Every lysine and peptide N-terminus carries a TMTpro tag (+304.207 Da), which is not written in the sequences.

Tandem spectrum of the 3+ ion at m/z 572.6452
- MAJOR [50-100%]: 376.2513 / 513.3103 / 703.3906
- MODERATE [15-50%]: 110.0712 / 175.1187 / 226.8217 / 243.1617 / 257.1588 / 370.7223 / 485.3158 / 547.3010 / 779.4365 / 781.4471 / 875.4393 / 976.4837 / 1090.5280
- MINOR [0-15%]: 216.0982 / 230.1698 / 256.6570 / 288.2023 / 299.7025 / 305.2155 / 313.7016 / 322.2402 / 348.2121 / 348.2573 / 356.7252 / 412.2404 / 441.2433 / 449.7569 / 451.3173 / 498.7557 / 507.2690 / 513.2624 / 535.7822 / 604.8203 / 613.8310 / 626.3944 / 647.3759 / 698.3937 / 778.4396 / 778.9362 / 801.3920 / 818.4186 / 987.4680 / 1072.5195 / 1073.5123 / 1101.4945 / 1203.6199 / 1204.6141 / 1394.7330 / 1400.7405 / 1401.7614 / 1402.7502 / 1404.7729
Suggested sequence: AHINTGDGVGMAIR
Match confidence: low, 50%
Could also be: AHINTGDGVGMALR - low, 50%
Leucine and isoleucine cannot be told apart here.
Precursor neutral mass: 1714.914 Da
Fragment matches, assuming the first:
513.3103 b2
376.2513 b1
703.3906 y7
257.1588 b2(2+)
547.3010 y5
875.4393 y9
1090.5280 y11
110.0712 imm. H
485.3158 a2
370.7223 b4(2+)
976.4837 y10
175.1187 y1
818.4186 y8
348.2573 a1
313.7016 b3(2+)
1073.5123 y11-NH3
412.2404 b5-H2O(2+)
626.3944 b3
535.7822 b8(2+)
305.2155 tag ion
507.2690 b7(2+)
1072.5195 y11-H2O
216.0982 NT internal
288.2023 y2
498.7557 b7-NH3(2+)
801.3920 y8-NH3
613.8310 b10(2+)
604.8203 b10-H2O(2+)
441.2433 b6-NH3(2+)
1203.6199 y12
449.7569 b6(2+)

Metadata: Proteins were cut into peptides with trypsin. Mass spectrometer used: Orbitrap Fusion Lumos.